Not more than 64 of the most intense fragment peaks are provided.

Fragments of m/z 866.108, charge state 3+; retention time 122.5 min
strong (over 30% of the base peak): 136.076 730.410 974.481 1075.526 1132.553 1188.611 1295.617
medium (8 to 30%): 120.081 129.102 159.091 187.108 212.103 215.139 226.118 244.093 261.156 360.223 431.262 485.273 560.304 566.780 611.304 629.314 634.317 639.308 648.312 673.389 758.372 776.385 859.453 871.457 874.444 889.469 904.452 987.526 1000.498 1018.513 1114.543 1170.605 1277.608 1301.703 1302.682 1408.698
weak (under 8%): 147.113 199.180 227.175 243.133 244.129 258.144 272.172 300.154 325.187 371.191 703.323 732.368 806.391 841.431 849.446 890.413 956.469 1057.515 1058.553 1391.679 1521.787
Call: ELAK(+58.01)EFLENYLLTDEGLEAVNK (prob. 0.70) / none of these (prob. 0.30)
Neutral mass: 2595.302 Da
Labelled peaks:
1075.526: y10
1188.611: y11
136.076: Y immonium
1132.553: b9
974.481: y9
1295.617: b10
730.410: y7
261.156: y2
1018.513: b8
431.262: y4
889.469: b7
859.453: y8
648.312: b10++
1301.703: y12
871.457: b7-H2O
776.385: b6
120.081: F immonium
758.372: b6-H2O
1114.543: b9-H2O
566.780: b9++
360.223: y3
560.304: y5
629.314: b5
1408.698: b11
1277.608: b10-H2O
1170.605: y11-H2O
639.308: b10-H2O++
215.139: a2
611.304: b5-H2O
244.093: int EN
129.102: y1-H2O
673.389: y6
1000.498: b8-H2O
199.180: int LL-CO
227.175: int LL
1391.679: b11-NH3
371.191: int GLEA
258.144: int AK(+58.01)
1057.515: y10-H2O
244.129: y2-NH3
243.133: b2
1521.787: b12
300.154: int EGL
147.113: y1
956.469: y9-H2O

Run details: The sample was taken from Homo sapiens. The sample: material: recombinant DNMT3A1 (1-427) in complex with H3Kc36me2 nucleosomes; treatment: EDC/sulfo-NHS cross-linking; extract: gel bands above DNMT3A1 1-427, tryptic digest. Proteins were subjected to digestion with trypsin. Data acquired on Orbitrap Fusion Lumos.